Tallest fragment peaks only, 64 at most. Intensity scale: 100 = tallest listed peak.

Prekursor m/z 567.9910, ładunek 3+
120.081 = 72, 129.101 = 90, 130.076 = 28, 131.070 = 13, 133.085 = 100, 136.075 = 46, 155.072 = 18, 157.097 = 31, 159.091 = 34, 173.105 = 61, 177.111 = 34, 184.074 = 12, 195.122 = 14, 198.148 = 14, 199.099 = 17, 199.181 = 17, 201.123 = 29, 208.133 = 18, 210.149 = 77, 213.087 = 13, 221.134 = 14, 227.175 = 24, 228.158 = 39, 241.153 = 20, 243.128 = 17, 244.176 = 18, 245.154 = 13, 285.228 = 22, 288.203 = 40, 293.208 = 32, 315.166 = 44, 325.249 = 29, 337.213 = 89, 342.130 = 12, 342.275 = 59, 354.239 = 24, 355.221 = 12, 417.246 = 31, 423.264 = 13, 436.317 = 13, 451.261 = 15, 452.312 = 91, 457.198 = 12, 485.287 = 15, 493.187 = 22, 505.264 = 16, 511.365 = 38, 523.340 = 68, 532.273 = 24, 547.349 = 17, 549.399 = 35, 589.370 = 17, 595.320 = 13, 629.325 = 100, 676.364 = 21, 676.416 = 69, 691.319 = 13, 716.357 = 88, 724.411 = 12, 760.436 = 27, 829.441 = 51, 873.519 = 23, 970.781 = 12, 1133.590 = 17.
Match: VKTVQFGIISPDEIR
How sure: 60%
Competing matches: VKTVQFGILSPDEIR (confidence 40%)
Mass alone cannot separate the I and L versions.
Fragment assignments (first sequence):
* 120.081 = Imm-F
* 288.203 = y2
* 315.166 = y5^2+
* 342.130 = internal PDE
* 417.246 = y3
* 532.273 = y4
* 629.325 = y5
* 716.357 = y6
* 760.436 = b7
* 829.441 = y7
* 873.519 = b8

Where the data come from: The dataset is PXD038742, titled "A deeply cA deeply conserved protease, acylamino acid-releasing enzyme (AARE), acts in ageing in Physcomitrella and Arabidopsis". Digestion enzyme: trypsin. Analysis was carried out on Q Exactive.